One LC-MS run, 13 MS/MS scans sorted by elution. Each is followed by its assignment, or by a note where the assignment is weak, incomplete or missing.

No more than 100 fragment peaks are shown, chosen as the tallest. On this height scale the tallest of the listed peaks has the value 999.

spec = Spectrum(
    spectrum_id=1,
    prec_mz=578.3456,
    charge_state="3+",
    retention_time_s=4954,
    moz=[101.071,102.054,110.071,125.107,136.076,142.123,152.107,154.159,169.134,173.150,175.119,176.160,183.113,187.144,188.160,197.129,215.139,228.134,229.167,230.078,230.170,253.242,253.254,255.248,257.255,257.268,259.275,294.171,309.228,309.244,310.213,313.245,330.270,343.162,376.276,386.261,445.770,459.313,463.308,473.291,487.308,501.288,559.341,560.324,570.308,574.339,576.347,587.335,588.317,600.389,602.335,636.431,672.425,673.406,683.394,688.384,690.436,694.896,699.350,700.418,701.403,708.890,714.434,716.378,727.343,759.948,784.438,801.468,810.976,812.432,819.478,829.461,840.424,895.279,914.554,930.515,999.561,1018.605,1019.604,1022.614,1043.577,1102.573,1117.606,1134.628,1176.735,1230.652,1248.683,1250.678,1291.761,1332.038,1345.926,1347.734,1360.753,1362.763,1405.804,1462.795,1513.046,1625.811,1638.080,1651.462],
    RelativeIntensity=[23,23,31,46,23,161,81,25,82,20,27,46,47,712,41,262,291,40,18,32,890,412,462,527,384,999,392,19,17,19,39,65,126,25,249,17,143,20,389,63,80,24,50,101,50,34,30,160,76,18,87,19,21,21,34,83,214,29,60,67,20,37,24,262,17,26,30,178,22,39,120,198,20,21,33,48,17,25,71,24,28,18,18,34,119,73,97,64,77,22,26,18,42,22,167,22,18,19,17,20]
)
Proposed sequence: LTLNDK[+229.1629]EINSK[+229.1629]
P(correct): 0.99
Protein's organism: Mytilus galloprovincialis
What each peak is:
376.28	y(1)
463.31	y(2)
690.44	y(4)
819.48	y(5)
1176.74	y(6)
1291.76	y(7)
1405.80	y(8)
759.95	y(9)^2+
215.14	b(2)
914.55	b(6)
559.34	y(3)-H2O
560.32	y(3)-NH3
672.43	y(4)-H2O
673.41	y(4)-NH3
801.47	y(5)-H2O
694.90	y(8)-NH3^2+
197.13	b(2)-H2O
310.21	b(3)-H2O
187.14	a(2)
343.16	internal-LND
587.34	internal-NDK[+229.1629]
600.39	internal-K[+229.1629]EI
602.34	internal-DK[+229.1629]E
700.42	internal-LNDK[+229.1629]
714.43	internal-K[+229.1629]EIN
716.38	internal-NDK[+229.1629]E
102.05	Imm-E
230.17	cleaved tag

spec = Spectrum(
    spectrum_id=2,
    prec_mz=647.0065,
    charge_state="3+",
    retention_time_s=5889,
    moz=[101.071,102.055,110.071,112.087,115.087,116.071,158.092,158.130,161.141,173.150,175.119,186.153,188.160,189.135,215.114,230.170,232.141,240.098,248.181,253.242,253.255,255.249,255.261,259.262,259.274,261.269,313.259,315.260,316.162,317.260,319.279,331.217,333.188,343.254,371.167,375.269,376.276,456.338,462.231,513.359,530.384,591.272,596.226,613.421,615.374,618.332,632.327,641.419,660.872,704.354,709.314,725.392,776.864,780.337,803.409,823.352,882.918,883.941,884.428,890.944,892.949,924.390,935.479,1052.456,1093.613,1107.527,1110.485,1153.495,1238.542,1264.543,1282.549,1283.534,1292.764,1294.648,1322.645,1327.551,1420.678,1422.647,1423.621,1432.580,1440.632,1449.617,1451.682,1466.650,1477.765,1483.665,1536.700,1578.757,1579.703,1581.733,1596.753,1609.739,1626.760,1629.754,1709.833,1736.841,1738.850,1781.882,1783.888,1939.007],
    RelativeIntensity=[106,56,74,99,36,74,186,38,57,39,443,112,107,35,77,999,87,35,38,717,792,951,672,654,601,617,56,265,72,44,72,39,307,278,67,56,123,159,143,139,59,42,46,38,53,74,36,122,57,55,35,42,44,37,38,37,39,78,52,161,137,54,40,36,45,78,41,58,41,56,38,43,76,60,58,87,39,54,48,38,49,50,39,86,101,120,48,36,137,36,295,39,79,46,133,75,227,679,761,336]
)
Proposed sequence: none found

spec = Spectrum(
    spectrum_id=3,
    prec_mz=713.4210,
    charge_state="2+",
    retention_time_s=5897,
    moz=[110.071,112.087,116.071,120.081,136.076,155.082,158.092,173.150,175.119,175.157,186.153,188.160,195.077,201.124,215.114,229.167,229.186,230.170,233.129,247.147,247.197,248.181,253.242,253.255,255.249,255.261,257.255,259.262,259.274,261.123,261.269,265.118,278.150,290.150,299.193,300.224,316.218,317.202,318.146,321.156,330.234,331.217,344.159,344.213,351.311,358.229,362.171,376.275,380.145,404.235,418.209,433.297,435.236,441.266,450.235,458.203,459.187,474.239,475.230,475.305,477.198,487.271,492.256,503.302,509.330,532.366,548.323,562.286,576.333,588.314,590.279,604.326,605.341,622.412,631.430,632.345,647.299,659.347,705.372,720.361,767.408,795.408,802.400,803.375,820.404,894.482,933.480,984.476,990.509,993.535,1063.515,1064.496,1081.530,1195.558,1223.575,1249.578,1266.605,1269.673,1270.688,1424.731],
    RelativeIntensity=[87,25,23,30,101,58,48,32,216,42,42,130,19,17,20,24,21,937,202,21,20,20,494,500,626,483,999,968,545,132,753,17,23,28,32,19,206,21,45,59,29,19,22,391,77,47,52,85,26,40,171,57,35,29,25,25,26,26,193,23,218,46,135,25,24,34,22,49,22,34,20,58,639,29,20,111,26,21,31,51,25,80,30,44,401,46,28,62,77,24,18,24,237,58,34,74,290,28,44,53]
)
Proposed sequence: [+229.1629]-SSVEYVVGK[+229.1629]
P(correct): 0.85
Termini: one end was not made by the enzyme
What each peak is:
376.28	y(1)
433.30	y(2)
532.37	y(3)
631.43	y(4)
316.22	y(4)^2+
317.20	b(1)
404.24	b(2)
503.30	b(3)
632.35	b(4)
795.41	b(5)
894.48	b(6)
475.31	a(3)
136.08	Imm-Y
230.17	cleaved tag

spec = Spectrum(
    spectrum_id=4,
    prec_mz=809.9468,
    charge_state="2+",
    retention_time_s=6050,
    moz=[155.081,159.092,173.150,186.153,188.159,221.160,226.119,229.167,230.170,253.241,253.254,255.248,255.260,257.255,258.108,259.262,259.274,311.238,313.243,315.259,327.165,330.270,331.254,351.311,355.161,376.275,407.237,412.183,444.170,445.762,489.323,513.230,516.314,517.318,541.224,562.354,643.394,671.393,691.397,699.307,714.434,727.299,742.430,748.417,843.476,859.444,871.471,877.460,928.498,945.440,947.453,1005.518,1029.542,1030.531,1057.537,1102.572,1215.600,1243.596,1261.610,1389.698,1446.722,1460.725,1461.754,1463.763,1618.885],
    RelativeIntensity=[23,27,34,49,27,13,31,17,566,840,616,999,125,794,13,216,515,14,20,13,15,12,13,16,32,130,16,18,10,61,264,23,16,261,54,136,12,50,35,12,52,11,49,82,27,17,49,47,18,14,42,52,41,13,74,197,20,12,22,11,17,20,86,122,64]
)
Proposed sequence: TK[+229.1629]PGEEGEWK[+229.1629]
P(correct): 0.85
Protein's organism: Mytilus galloprovincialis
What each peak is:
376.28	y(1)
562.35	y(2)
691.40	y(3)
748.42	y(4)
877.46	y(5)
742.43	b(5)
871.47	b(6)
928.50	b(7)
1057.54	b(8)
859.44	y(5)-H2O
714.43	a(5)
843.48	a(6)
1029.54	a(8)
1618.89	precursor
159.09	Imm-W
230.17	cleaved tag

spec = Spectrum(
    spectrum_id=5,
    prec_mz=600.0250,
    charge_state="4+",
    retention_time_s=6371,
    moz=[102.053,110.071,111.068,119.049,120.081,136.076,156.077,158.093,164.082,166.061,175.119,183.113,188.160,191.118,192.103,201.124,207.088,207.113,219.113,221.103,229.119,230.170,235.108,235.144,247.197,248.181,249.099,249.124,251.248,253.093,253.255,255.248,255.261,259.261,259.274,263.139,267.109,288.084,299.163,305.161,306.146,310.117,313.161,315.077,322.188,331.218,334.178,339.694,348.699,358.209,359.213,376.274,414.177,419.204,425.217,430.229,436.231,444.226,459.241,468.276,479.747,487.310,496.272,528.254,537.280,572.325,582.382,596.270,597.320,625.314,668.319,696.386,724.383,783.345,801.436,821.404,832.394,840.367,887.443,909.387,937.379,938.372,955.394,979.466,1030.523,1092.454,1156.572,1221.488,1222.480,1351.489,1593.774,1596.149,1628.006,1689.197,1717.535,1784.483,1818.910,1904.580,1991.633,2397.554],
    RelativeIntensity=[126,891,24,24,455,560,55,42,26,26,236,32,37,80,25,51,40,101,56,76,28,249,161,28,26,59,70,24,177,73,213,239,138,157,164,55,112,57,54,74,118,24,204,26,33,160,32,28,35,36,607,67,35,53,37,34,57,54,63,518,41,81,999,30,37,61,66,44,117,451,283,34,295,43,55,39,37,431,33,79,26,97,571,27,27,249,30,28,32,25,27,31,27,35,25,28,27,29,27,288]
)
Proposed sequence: [+229.1629]-EHEVYAAFEHN[+0.9840]GDMTNFR
P(correct): 0.99
What each peak is:
175.12	y(1)
322.19	y(2)
436.23	y(3)
537.28	y(4)
668.32	y(5)
783.35	y(6)
840.37	y(7)
955.39	y(8)
1092.45	y(9)
1221.49	y(10)
359.21	b(1)
496.27	b(2)
625.31	b(3)
313.16	b(3)^2+
724.38	b(4)
887.44	b(5)
444.23	b(5)^2+
479.75	b(6)^2+
158.09	y(1)-NH3
305.16	y(2)-NH3
419.20	y(3)-NH3
937.38	y(8)-H2O
938.37	y(8)-NH3
331.22	a(1)
468.28	a(2)
597.32	a(3)
696.39	a(4)
191.12	internal-AF-CO
201.12	internal-EV-CO
207.11	internal-YA-CO
219.11	internal-AF
229.12	internal-EV
235.11	internal-YA
235.14	internal-VY-CO
249.10	internal-HE-H2O
253.09	internal-HN[+0.9840]
263.14	internal-VY
267.11	internal-HE
288.08	internal-N[+0.9840]GD
306.15	internal-YAA
310.12	internal-HN[+0.9840]G
334.18	internal-VYA
414.18	internal-FEH
110.07	Imm-H
120.08	Imm-F
136.08	Imm-Y
230.17	cleaved tag

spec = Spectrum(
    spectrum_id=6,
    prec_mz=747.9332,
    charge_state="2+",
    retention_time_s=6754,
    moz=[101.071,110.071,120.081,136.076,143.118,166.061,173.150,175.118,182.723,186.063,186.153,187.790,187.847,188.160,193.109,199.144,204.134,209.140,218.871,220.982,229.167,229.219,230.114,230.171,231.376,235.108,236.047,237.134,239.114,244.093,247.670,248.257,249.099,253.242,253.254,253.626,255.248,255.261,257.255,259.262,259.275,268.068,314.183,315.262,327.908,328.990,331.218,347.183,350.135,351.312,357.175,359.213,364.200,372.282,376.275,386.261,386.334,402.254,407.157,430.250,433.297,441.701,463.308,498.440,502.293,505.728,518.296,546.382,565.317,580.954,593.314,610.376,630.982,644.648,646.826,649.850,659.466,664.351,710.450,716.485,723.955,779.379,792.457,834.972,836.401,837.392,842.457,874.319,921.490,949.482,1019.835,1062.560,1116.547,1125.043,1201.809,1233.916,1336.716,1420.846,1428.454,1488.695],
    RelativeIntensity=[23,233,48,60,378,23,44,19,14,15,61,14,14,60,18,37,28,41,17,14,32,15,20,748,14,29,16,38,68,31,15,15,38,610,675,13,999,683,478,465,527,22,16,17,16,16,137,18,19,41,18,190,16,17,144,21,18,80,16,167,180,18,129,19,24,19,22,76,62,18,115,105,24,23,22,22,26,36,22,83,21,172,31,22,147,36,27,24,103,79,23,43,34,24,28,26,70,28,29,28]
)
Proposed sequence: [+229.1629]-EAYAN[+0.9840]GLIGK[+229.1629]
P(correct): 0.99
Protein's organism: Mytilus galloprovincialis
What each peak is:
376.28	y(1)
433.30	y(2)
546.38	y(3)
659.47	y(4)
716.49	y(5)
359.21	b(1)
430.25	b(2)
593.31	b(3)
664.35	b(4)
779.38	b(5)
836.40	b(6)
949.48	b(7)
1062.56	b(8)
331.22	a(1)
402.25	a(2)
565.32	a(3)
921.49	a(7)
136.08	Imm-Y
230.17	cleaved tag

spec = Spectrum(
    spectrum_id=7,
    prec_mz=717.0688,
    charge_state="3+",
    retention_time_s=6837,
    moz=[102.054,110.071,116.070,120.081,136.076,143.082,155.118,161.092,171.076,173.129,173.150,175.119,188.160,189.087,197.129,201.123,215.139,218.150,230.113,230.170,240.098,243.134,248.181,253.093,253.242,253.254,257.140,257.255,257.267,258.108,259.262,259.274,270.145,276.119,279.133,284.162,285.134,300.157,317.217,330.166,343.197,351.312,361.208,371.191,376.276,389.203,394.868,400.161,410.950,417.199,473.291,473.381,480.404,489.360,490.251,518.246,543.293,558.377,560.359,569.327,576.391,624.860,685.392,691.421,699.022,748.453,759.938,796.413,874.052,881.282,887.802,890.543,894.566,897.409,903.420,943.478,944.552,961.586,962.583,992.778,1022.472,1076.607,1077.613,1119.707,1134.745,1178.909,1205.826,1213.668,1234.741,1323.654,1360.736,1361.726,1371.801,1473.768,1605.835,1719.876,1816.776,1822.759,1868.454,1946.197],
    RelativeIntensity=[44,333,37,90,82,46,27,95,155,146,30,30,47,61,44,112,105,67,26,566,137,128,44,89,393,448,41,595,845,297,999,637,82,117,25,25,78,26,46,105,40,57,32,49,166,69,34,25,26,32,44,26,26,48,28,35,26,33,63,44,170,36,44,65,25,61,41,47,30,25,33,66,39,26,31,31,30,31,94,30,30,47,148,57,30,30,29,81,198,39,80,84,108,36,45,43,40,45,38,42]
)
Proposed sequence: TSSLEIFHDAK[+229.1629]DSLK[+229.1629]
P(correct): 0.99
Protein's organism: Mytilus galloprovincialis
What each peak is:
376.28	y(1)
489.36	y(2)
576.39	y(3)
691.42	y(4)
1119.71	y(6)
560.36	y(6)^2+
1234.74	y(7)
1371.80	y(8)
759.94	y(9)^2+
189.09	b(2)
276.12	b(3)
389.20	b(4)
518.25	b(5)
558.38	y(3)-H2O
171.08	b(2)-H2O
258.11	b(3)-H2O
371.19	b(4)-H2O
161.09	a(2)
361.21	a(4)
490.25	a(5)
330.17	internal-SLE
400.16	internal-FHD
417.20	internal-SSLE
102.05	Imm-E
110.07	Imm-H
120.08	Imm-F
230.17	cleaved tag

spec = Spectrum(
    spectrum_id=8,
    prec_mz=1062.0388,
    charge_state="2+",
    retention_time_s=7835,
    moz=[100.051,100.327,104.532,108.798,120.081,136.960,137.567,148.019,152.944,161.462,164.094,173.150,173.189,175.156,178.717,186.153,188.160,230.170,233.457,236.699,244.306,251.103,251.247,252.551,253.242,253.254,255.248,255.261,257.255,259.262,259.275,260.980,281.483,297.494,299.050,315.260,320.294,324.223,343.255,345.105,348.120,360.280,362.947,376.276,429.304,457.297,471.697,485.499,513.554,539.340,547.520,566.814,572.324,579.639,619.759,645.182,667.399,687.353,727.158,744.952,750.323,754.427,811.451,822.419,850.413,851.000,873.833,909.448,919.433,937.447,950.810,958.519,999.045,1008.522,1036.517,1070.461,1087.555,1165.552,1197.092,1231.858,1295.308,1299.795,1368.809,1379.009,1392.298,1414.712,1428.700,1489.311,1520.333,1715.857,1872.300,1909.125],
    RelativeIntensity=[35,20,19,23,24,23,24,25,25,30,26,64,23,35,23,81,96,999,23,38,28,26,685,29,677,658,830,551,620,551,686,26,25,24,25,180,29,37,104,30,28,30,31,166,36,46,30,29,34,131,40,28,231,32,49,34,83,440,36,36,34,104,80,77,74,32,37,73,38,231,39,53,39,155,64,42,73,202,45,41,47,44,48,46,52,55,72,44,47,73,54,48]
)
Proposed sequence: [+229.1629]-LNN[+0.9840]DYSVEFGSQYK[+229.1629]
P(correct): 0.98
What each peak is:
376.28	y(1)
539.34	y(2)
667.40	y(3)
754.43	y(4)
811.45	y(5)
958.52	y(6)
1087.56	y(7)
343.26	b(1)
457.30	b(2)
572.32	b(3)
687.35	b(4)
850.41	b(5)
937.45	b(6)
1036.52	b(7)
1165.55	b(8)
919.43	b(6)-H2O
315.26	a(1)
429.30	a(2)
822.42	a(5)
909.45	a(6)
1008.52	a(7)
345.11	internal-NN[+0.9840]D
120.08	Imm-F
230.17	cleaved tag

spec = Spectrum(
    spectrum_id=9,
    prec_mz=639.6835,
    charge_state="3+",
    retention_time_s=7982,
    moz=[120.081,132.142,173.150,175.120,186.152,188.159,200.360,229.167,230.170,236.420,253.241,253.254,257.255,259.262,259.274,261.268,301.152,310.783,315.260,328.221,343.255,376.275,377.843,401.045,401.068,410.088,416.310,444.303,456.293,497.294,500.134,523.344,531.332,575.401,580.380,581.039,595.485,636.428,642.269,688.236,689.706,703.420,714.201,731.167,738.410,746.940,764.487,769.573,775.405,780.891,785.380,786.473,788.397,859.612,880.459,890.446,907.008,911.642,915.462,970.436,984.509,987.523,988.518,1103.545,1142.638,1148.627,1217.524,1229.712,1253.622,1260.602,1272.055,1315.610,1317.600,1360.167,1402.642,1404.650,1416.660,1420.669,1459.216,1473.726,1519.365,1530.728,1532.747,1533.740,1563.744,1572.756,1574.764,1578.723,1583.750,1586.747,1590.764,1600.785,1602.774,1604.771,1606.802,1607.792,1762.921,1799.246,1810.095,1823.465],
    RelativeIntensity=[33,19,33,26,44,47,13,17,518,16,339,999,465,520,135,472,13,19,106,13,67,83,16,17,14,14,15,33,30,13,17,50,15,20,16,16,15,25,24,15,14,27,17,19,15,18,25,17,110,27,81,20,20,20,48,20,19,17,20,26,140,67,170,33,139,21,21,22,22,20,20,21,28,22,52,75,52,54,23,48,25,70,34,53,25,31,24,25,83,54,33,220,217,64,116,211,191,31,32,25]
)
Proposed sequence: [+229.1629]-LTSEDVQEQIFK[+229.1629] plus a sodium ion in place of a proton (+21.982 Da), site not determined
P(correct): 0.40
What each peak is:
376.28	y(1)
523.34	y(2)
636.43	y(3)
764.49	y(4)
1142.64	y(7)
1473.73	y(10)
343.26	b(1)
444.30	b(2)
531.33	b(3)
775.41	b(5)
984.51	b(7)-H2O
315.26	a(1)
416.31	a(2)
120.08	Imm-F
230.17	cleaved tag

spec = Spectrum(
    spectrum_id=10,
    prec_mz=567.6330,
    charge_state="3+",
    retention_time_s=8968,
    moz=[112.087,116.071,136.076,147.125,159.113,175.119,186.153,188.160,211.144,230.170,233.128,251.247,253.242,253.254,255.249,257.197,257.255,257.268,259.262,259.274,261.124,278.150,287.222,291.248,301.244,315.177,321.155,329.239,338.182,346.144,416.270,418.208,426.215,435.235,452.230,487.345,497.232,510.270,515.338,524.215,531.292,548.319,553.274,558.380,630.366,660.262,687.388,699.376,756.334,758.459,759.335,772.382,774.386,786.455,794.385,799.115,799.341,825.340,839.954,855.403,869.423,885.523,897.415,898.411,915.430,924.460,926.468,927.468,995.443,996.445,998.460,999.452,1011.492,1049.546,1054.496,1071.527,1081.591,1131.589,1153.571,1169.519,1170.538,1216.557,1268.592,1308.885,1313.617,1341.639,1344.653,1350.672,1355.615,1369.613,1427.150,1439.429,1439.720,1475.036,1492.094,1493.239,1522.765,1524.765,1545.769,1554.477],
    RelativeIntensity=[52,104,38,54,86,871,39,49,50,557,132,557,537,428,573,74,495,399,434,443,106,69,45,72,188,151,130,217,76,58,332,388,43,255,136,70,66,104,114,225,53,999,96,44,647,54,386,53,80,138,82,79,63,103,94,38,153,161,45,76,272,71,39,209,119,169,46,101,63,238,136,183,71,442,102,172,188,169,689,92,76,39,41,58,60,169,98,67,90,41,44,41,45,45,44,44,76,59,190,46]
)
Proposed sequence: [+229.1629]-VSVDGVVMDLPYR plus a sodium ion in place of a proton (+21.982 Da), site not determined
P(correct): 0.90
What each peak is:
175.12	y(1)
338.18	y(2)
435.24	y(3)
548.32	y(4)
915.43	y(7)
1071.53	y(9)
329.24	b(1)
416.27	b(2)
515.34	b(3)
630.37	b(4)
687.39	b(5)
786.46	b(6)
885.52	b(7)
1153.57	b(9)
321.16	y(2)-NH3
418.21	y(3)-NH3
531.29	y(4)-NH3
799.34	y(6)-NH3
898.41	y(7)-NH3
1054.50	y(9)-NH3
1169.52	y(10)-NH3
1268.59	y(11)-NH3
1355.62	y(12)-NH3
301.24	a(1)
487.35	a(3)
758.46	a(6)
112.09	Imm-R-NH3
136.08	Imm-Y
230.17	cleaved tag

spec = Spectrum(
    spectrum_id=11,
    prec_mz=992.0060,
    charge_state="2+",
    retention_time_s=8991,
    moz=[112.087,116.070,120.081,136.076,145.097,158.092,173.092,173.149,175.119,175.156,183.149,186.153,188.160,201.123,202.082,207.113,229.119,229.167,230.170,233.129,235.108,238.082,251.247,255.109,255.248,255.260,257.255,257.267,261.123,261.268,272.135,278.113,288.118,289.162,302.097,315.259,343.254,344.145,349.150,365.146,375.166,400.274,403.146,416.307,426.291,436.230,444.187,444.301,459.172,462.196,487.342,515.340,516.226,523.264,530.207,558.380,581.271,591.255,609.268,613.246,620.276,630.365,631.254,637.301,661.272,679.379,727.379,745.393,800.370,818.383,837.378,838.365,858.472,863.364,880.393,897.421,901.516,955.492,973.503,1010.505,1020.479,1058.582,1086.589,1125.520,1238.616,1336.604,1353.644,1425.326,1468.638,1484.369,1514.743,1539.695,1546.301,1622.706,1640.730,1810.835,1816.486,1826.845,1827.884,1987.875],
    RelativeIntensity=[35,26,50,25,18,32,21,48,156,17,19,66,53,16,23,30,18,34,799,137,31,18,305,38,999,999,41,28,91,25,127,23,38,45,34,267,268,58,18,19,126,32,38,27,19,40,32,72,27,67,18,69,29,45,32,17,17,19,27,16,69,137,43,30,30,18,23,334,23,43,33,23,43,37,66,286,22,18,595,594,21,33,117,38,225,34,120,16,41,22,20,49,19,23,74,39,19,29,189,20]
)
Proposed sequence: [+229.1629]-LTADDLDLPYNSFNR
P(correct): 0.75
What each peak is:
175.12	y(1)
289.16	y(2)
436.23	y(3)
523.26	y(4)
637.30	y(5)
800.37	y(6)
897.42	y(7)
1010.51	y(8)
1238.62	y(10)
1353.64	y(11)
1539.70	y(13)
343.25	b(1)
444.30	b(2)
515.34	b(3)
630.37	b(4)
745.39	b(5)
858.47	b(6)
973.50	b(7)
1086.59	b(8)
158.09	y(1)-NH3
272.14	y(2)-NH3
620.28	y(5)-NH3
880.39	y(7)-NH3
1336.60	y(11)-NH3
426.29	b(2)-H2O
727.38	b(5)-H2O
955.49	b(7)-H2O
315.26	a(1)
416.31	a(2)
487.34	a(3)
145.10	internal-TA-CO
173.09	internal-TA
201.12	internal-DL-CO
202.08	internal-NS
207.11	internal-SF-CO
229.12	internal-DL
233.13	internal-PY-CO
235.11	internal-SF
261.12	internal-PY
278.11	internal-YN
288.12	internal-TAD
302.10	internal-ADD
344.15	internal-DDL
349.15	internal-NSF
365.15	internal-YNS
375.17	internal-PYN
403.15	internal-TADD
459.17	internal-DDLD
462.20	internal-PYNS
609.27	internal-PYNSF
112.09	Imm-R-NH3
120.08	Imm-F
136.08	Imm-Y
230.17	cleaved tag

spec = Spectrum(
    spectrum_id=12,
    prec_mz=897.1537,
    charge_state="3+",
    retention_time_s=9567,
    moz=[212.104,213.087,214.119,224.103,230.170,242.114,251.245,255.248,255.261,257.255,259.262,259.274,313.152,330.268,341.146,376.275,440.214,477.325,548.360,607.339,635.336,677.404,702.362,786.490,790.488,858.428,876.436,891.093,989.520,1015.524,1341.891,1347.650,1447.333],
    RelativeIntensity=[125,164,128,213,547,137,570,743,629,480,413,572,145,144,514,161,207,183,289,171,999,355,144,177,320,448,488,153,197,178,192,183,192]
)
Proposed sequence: [+229.1629]-GGFGSPGSIAASEIPDQVIEATK[+229.1629]
P(correct): 0.90
Protein's organism: Mytilus galloprovincialis; Termini: one end was not made by the enzyme
What each peak is:
376.28	y(1)
477.33	y(2)
548.36	y(3)
677.40	y(4)
790.49	y(5)
635.34	b(5)
876.44	b(8)
989.52	b(9)
858.43	b(8)-H2O
607.34	a(5)
224.10	internal-GSP-H2O
242.11	internal-GSP
341.15	internal-PDQ
440.21	internal-PDQV
230.17	cleaved tag

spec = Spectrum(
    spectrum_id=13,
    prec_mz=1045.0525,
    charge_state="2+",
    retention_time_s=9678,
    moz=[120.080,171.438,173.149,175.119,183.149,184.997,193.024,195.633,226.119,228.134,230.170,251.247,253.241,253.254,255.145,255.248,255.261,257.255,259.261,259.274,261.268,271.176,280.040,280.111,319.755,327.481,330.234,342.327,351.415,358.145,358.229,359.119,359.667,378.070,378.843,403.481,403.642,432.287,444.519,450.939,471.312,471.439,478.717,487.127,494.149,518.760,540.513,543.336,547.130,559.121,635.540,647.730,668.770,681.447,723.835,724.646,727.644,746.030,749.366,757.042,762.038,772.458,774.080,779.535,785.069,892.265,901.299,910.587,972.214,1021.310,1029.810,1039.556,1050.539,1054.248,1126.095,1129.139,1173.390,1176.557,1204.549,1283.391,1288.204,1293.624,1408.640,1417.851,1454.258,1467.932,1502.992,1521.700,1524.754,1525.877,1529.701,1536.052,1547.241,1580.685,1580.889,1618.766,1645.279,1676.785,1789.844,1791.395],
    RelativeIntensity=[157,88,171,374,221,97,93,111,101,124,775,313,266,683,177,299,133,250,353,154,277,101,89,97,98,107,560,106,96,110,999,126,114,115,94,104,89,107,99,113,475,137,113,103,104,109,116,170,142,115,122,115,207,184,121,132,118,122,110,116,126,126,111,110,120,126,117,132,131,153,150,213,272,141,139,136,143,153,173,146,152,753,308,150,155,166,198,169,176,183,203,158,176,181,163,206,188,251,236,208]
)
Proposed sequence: [+229.1629]-QLPIN[+0.9840]GADFENVC[+57.0215]ILR
P(correct): 0.65
What each peak is:
175.12	y(1)
1050.54	y(8)
1293.62	y(11)
1408.64	y(12)
1618.77	y(14)
358.23	b(1)
471.31	b(2)
681.45	b(4)
1039.56	b(8)
271.18	y(2)-NH3
330.23	a(1)
359.12	internal-N[+0.9840]GAD
120.08	Imm-F
230.17	cleaved tag

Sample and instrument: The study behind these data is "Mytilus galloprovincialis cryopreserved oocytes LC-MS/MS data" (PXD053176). The sample was prepared from Mytilus galloprovincialis. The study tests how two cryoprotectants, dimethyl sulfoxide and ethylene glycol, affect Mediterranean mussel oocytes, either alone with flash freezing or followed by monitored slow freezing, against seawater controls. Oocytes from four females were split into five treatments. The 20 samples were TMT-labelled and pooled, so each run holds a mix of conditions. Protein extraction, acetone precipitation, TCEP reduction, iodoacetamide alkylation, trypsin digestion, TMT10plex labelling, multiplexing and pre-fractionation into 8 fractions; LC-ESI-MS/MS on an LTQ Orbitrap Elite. The sample: material: oocytes; multiplexed conditions: seawater control, DMSO 1.5 M, ethylene glycol 1.5 M, each cryoprotectant with flash freezing or monitored slow freezing; fraction: 4. Proteins were digested with trypsin. Run on LTQ Orbitrap Elite.